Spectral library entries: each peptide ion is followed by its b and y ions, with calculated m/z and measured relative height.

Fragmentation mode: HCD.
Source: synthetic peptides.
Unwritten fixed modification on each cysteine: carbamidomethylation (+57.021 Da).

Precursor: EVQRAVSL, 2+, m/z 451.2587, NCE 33
132.102[0.88] = y(1)|219.134[1.00] = y(2)|229.118[0.04] = b(2)
292.661[0.02] = b(5)++|342.195[0.01] = b(6)++|385.711[0.01] = b(7)++
513.278[0.11] = b(4)|545.341[0.12] = y(5)|584.315[0.26] = b(5)
673.399[0.51] = y(6)|683.383[0.67] = b(6)|770.416[0.48] = b(7)
772.468[0.04] = y(7)

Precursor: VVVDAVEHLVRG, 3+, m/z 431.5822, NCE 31
199.144[0.53] = b(2)|232.140[0.12] = y(2)|291.180[0.23] = y(5)++
331.209[0.22] = y(3)|355.701[0.14] = y(6)++|405.235[0.20] = y(7)++
440.754[0.59] = y(8)++|444.293[0.38] = y(4)|498.267[0.74] = y(9)++
547.801[1.00] = y(10)++|581.352[0.72] = y(5)|597.336[0.15] = y(11)++
710.394[0.97] = y(6)|712.388[0.04] = b(7)|809.463[0.30] = y(7)
880.500[0.28] = y(8)|995.527[0.41] = y(9)

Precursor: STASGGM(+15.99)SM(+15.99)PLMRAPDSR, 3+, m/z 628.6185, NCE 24
189.087[0.20] = b(2)|260.124[0.07] = b(3)|262.151[0.27] = y(2)
347.156[0.11] = b(4)|521.777[0.11] = y(9)++|595.294[0.09] = y(10)++
638.810[0.18] = y(11)++|712.328[0.09] = y(12)++|740.839[0.27] = y(13)++
769.350[0.76] = y(14)++|811.852[0.04] = b(16)++|812.866[1.00] = y(15)++
848.384[0.60] = y(16)++

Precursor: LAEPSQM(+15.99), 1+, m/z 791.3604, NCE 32
166.053[0.08] = y(1)|185.128[0.08] = b(2)|294.112[0.16] = y(2)
314.171[0.04] = b(3)|381.144[0.17] = y(3)|478.197[1.00] = y(4)
607.239[0.05] = y(5)|626.314[0.02] = b(6)

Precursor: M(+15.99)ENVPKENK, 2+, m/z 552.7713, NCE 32
147.113[0.73] = y(1)|261.156[0.36] = y(2)|277.085[0.36] = b(2)
391.128[0.45] = b(3)|490.197[0.27] = b(4)|615.346[1.00] = y(5)
828.457[0.27] = y(7)|844.387[0.09] = b(7)